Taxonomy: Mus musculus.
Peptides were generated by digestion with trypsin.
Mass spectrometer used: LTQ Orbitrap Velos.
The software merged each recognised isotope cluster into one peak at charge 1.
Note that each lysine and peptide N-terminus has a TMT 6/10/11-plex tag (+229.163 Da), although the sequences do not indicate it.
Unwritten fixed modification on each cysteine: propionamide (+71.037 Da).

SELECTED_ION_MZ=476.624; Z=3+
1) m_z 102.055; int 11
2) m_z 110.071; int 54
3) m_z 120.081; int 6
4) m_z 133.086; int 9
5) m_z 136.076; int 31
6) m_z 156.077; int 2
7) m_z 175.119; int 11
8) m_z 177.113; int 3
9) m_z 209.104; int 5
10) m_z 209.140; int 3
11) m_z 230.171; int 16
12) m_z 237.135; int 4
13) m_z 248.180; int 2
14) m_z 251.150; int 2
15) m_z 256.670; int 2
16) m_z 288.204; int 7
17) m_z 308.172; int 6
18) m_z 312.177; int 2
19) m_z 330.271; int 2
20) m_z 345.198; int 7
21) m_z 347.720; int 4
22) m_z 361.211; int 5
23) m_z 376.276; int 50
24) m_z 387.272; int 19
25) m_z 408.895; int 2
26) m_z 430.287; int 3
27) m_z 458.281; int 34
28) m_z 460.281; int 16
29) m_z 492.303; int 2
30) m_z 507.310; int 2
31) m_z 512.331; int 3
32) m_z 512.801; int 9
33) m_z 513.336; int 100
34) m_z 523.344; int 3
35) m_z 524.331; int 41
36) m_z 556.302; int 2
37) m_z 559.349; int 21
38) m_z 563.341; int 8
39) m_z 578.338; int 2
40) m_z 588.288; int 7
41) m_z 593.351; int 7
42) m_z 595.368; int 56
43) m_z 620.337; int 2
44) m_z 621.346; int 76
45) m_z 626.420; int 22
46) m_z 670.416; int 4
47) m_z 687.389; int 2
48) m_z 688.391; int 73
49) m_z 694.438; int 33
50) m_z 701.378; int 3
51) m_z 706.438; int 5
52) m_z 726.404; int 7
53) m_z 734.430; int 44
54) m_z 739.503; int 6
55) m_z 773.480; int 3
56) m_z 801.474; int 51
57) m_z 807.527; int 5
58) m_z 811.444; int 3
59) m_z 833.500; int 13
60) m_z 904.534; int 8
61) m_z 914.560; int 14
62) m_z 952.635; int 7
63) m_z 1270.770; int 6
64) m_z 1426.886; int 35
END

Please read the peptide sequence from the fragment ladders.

The precursor appears at m/z 476.624 with charge 3+; its neutral mass is 1426.850 Da.

Reading from the C-terminal end, the y series starts at water plus a proton (19.018):
y1 175.119: +156.101 = R
y2 288.204: +113.085 = L/I
y3 387.272: +99.068 = V
y4 524.331: +137.059 = H
y5 595.368: +71.037 = A
y6 694.438: +99.070 = V
y7 807.527: +113.089 = L/I
Last y -> MH+ (whole peptide): 620.33 = an open gap

The b-ion series, read from the N-terminus, with a start of 1.007 (one proton):
b1 345.198: +344.191 = D with the terminal +229.16
b2 458.281: +113.083 = L/I
b3 621.346: +163.065 = Y
b4 734.430: +113.084 = L/I
b5 833.500: +99.070 = V
b6 904.534: +71.034 = A

matched_peptide = DLYIVAHVIR; calculated_mass = 1426.850 Da. The ladders do not distinguish L from I.

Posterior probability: 0.99
Peak assignments:
ion	m/z
y(1)	175.119
y(2)	288.204
y(3)	387.272
y(4)	524.331
y(5)	595.368
y(6)	694.438
y(6)^2	347.720
y(7)	807.527
b(1)	345.198
b(2)	458.281
b(3)	621.346
b(4)	734.430
b(5)	833.500
b(6)	904.534
y(4)-NH3	507.310
y(5)-NH3	578.338
a(2)	430.287
a(3)	593.351
a(4)	706.438
int. AH	209.104
int. HV-CO	209.140
int. HV	237.135
int. VAH	308.172
immonium H	110.071
immonium Y	136.076
intact tag	230.171